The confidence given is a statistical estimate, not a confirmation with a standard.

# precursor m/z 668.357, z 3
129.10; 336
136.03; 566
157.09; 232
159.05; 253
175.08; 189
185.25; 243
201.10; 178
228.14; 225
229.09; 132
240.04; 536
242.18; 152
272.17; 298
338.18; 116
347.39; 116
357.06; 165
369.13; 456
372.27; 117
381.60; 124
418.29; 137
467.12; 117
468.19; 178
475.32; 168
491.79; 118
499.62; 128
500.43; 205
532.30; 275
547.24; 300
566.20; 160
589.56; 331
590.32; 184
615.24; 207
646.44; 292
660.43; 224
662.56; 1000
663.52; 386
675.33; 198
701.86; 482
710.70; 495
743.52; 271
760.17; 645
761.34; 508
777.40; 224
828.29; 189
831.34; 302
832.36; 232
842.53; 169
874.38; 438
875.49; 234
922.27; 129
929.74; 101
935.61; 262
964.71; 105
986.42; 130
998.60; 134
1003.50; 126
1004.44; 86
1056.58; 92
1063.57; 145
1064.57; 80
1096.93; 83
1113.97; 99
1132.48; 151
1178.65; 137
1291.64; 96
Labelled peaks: 175.08 -> y1 | 159.05 -> y3^2+ | 418.29 -> y4 | 547.24 -> y5 | 675.33 -> y6 | 338.18 -> y6^2+ | 935.61 -> y8 | 1063.57 -> y9 | 532.30 -> y9^2+ | 1178.65 -> y10 | 589.56 -> y10^2+ | 1291.64 -> y11 | 646.44 -> y11^2+ | 710.70 -> y12^2+ | 760.17 -> y13^2+ | 874.38 -> y15^2+ | 129.10 -> b2^2+ | 157.09 -> y1-H2O | 228.14 -> y2-H2O | 240.04 -> b2-NH3 | 369.13 -> b3-NH3 | 566.20 -> b5-H2O | 662.56 -> parent-H2O^3+ | 1064.57 -> y9 isotope
Plausible peptides:
1) QQEVVQIDQFLKETAAR, 0.99
Modifications: none
Calculated monoisotopic mass: 2002.0484 Da
Share of listed intensity explained: 48%
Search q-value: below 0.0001
Taxon: Mus musculus
Precursor neutral mass: 2002.049 Da

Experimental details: Sample organism: Mus musculus. Brain subcellular fractionation gave CHAPS-solubilised synaptic membranes; co-IP used anti-CTNND2 or IgG cross-linked to protein G magnetic beads; on-bead trypsin/LysC digestion; C18 StageTip desalting; LC-MS/MS on an Orbitrap Fusion. The sample: strain: Swiss; material: brain synaptic membrane fraction; time: postnatal day 15. The digest was prepared with trypsin. MS2 spectra: HCD, acquired on Orbitrap Fusion. Fragments were measured at unit resolution, so match them within 0.5 m/z.